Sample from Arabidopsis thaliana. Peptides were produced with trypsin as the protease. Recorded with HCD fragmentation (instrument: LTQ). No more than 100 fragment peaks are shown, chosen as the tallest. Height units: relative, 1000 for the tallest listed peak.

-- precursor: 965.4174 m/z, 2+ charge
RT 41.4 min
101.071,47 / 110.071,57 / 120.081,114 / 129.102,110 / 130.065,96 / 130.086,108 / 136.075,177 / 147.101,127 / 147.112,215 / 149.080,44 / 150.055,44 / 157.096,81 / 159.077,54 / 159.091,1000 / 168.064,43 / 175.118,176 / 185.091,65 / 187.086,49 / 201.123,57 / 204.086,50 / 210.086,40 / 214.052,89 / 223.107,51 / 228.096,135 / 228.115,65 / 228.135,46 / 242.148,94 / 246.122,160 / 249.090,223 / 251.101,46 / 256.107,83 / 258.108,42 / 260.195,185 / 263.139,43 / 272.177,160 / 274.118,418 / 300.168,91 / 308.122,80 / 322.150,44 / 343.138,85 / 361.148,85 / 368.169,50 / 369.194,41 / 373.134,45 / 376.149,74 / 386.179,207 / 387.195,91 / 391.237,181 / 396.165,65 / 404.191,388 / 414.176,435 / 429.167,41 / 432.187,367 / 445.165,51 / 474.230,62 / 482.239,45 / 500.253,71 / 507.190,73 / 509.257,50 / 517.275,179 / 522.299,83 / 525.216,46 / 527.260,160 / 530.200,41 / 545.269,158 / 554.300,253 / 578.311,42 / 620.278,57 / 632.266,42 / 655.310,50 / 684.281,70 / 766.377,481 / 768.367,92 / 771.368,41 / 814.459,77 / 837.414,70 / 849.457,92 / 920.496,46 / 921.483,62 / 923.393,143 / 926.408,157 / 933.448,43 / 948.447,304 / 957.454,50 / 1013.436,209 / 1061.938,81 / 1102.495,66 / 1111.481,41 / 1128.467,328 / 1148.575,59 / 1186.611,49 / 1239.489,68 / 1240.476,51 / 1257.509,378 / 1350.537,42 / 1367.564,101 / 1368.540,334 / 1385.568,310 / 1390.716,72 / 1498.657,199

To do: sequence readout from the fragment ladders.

The 2+ precursor at m/z 965.4174 corresponds to a neutral mass of 1928.820 Da.

y series, C-terminal end first, starting from the mass of water plus a proton (19.018):
y1 147.112: +128.094 = K
y2 260.195: +113.083 = L/I
y3 391.237: +131.042 = M
y4 554.300: +163.063 = Y
y6 766.377: +212.077 = a mass that would fit D + P
y7 926.408: +160.031 = C(+57.02)
y8 1013.436: +87.028 = S
y9 1128.467: +115.031 = D
y10 1257.509: +129.042 = E
y11 1385.568: +128.059 = Q
y12 1498.657: +113.089 = L/I
What remains between the final y ion and the whole peptide (MH+)? 431.17 = an unassigned stretch

b series, N-terminal residue first, counted from a proton (1.007):
b2 159.077: +158.070 = a mass that would fit A + S, or G + T
b4 432.187: +273.110 = a mass that would fit C(+57.02) + L/I, or S + W
b5 545.269: +113.082 = L/I

These singly charged ions give only part of the sequence: [gap 158.070][gap 273.110]LQEDSC(cam)[gap 212.077]YMLK. I and L are not distinguished.

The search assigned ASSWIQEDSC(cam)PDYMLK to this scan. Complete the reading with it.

158.070: AS, 158.069 by calculation
273.110: SW, 273.111 by calculation
212.077: PD, 212.080 by calculation
Whole peptide: calculated 1928.828 Da, measured 1928.820.

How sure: very strong, 99%
Fragment annotation: 101.071 -> imm Q, 129.102 -> y1-H2O, 130.086 -> y1-NH3, 136.075 -> imm Y, 147.112 -> y1, 159.077 -> b2, 159.091 -> imm W, 228.096 -> b3-H2O, 242.148 -> internal IQ, 246.122 -> internal SW-CO, 256.107 -> internal SW-H2O, 258.108 -> internal QE, 260.195 -> y2, 272.177 -> internal WI-CO, 274.118 -> internal SW, 300.168 -> internal WI, 343.138 -> internal SSW-H2O, 361.148 -> internal SSW, 373.134 -> internal QED, 376.149 -> internal PDY, 391.237 -> y3, 404.191 -> a4, 414.176 -> b4-H2O, 432.187 -> b4, 474.230 -> internal SSWI, 507.190 -> internal PDYM, 517.275 -> a5, 527.260 -> b5-H2O, 545.269 -> b5, 554.300 -> y4, 620.278 -> internal PDYML, 655.310 -> b6-H2O, 684.281 -> y11-H2O^2, 766.377 -> y6, 926.408 -> y7, 1013.436 -> y8, 1128.467 -> y9, 1239.489 -> y10-H2O, 1240.476 -> y10-NH3, 1257.509 -> y10, 1367.564 -> y11-H2O, 1368.540 -> y11-NH3, 1385.568 -> y11, 1498.657 -> y12